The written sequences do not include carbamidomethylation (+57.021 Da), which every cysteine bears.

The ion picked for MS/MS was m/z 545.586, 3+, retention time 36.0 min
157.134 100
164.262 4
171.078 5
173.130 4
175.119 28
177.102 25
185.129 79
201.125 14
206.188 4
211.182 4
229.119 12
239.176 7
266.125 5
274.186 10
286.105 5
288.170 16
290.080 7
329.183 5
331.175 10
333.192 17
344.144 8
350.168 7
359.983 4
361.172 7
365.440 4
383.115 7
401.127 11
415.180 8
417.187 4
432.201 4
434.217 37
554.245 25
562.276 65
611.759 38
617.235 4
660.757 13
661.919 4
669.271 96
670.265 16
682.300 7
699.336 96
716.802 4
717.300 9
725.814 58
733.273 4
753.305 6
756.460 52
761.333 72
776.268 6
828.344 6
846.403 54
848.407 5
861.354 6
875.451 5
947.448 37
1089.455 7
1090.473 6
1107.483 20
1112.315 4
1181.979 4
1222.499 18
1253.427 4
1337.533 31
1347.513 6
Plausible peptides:
- IAIDDCTFHQCVR - 99%
Mods: only the fixed ones
Chemical formula: C68H107N21O22S2
Calculated mass: 1633.7341 Da
Backbone bonds with an ion: 12 of 12
Protein match: AP-2 complex subunit mu (Ap2m1, P84092)
Observed mass: 1633.736 Da
Termini: one end was not made by the enzyme
Residues the ladder does not order: none
Peak identities:
* 157.134 = a2
* 175.119 = y1
* 185.129 = b2
* 201.125 = int(ID-CO)
* 229.119 = int(ID)
* 266.125 = int(HQ)
* 274.186 = y2
* 344.144 = int(IDD)
* 350.168 = y5^2
* 415.180 = int(AIDD)
* 417.187 = y3-NH3
* 434.217 = y3
* 554.245 = y8^2
* 562.276 = y4
* 611.759 = y9^2
* 660.757 = y10-NH3^2
* 669.271 = y10^2
* 699.336 = y5
* 716.802 = y11-H2O^2
* 717.300 = y11-NH3^2
* 725.814 = y11^2
* 761.333 = y12^2
* 846.403 = y6
* 947.448 = y7
* 1107.483 = y8
* 1222.499 = y9
* 1337.533 = y10

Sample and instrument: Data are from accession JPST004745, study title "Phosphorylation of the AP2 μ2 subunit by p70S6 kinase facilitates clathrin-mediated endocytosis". Origin (species): Rattus rattus. Sample details: treatment: p70S6 kinase inhibitor. Protease: trypsin. Instrument: LTQ Orbitrap Elite (fragmentation by HCD).